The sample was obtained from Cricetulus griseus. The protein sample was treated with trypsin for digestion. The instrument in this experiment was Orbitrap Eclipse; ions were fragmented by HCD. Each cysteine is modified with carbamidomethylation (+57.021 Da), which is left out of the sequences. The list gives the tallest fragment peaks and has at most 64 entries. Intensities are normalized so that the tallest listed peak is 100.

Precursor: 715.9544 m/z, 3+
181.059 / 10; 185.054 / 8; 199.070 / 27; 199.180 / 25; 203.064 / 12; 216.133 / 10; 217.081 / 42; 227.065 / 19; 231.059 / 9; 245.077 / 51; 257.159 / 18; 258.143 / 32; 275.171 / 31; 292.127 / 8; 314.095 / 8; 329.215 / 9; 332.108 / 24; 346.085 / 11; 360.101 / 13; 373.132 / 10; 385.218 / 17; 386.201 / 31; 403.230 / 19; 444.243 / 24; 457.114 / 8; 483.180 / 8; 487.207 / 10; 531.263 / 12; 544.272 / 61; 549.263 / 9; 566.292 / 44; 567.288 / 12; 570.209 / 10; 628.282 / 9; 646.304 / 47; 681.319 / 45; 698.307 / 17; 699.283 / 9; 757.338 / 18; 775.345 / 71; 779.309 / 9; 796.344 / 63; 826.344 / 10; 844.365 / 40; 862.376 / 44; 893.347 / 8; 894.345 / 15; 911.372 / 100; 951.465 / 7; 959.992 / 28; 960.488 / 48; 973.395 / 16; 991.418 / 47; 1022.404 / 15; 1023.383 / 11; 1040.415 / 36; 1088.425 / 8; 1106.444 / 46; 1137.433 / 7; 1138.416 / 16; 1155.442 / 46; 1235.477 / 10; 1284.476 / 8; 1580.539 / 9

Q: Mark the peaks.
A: y2 = 275.171 | y3 = 403.230 | y4 = 566.292 | y5 = 681.319 | y6 = 796.344 | y7 = 911.372 | y8 = 1040.415 | y9 = 1155.442 | y10 = 1284.476 | b2 = 216.133 | b3 = 329.215 | b4 = 444.243 | b6 = 646.304 | b7 = 775.345 | b8 = 862.376 | b9 = 991.418 | b10 = 1106.444 | b11 = 1235.477 | y2-H2O = 257.159 | y2-NH3 = 258.143 | y3-H2O = 385.218 | y3-NH3 = 386.201 | y4-NH3 = 549.263 | y7-NH3 = 894.345 | y8-H2O = 1022.404 | y8-NH3 = 1023.383 | y9-H2O = 1137.433 | y9-NH3 = 1138.416 | b7-H2O = 757.338 | b8-H2O = 844.365 | b9-H2O 2+ = 487.207 | b10-H2O = 1088.425 | int(DS-H2O) = 185.054 | int(ES-H2O) = 199.070 | int(DS) = 203.064 | int(ES) = 217.081 | int(DE-H2O) = 227.065 | int(DD) = 231.059 | int(DE) = 245.077 | int(YQ) = 292.127 | int(SDE-H2O) = 314.095 | int(SDE) = 332.108 | int(DDD) = 346.085 | int(DED) = 360.101

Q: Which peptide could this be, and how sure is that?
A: KSLDSDESEDEDDDYQQK (99%)

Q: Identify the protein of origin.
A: Heat-and acid-stable phosphoprotein (H671_4g11474, A0A061I927), residues 76 to 93 (not unique: other genes encoding it, 1).

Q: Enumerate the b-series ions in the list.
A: b2, b3, b4, b6, b7, b8, b9, b10 and b11.